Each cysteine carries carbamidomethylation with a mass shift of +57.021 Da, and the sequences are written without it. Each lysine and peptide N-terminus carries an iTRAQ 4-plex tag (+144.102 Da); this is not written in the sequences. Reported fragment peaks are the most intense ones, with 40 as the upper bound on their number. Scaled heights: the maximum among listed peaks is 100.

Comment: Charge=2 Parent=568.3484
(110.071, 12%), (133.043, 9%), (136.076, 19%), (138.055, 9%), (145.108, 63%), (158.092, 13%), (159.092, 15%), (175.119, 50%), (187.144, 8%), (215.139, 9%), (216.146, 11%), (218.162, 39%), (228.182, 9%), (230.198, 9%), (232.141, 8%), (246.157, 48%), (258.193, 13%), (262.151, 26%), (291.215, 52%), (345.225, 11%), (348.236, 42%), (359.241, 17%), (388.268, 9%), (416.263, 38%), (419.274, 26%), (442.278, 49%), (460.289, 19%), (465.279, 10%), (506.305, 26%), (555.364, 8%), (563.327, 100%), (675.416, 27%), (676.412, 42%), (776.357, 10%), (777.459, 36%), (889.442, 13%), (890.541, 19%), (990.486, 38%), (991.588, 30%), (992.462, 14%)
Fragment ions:
291.22  y(1)
348.24  y(2)
419.27  y(3)
506.31  y(4)
563.33  y(5)
676.41  y(6)
777.46  y(7)
890.54  y(8)
246.16  b(1)
359.24  b(2)
460.29  b(3)
442.28  b(3)-H2O
555.36  b(4)-H2O
218.16  a(1)
187.14  internal-LT-CO
215.14  internal-LT
145.11  whole tag
Candidates, best first:
1. TLTIGSAGK (prob. 70%)
2. TITIGSAGK (prob. 30%)
The I/L forms fit the peaks equally well.

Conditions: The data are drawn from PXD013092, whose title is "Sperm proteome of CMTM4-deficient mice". The specimen is from Mus musculus. Sample conditions: material: sperm; itraq mix: Cmtm4 knockout and wild type. Protein digestion was performed with trypsin. Spectrometer: Q Exactive.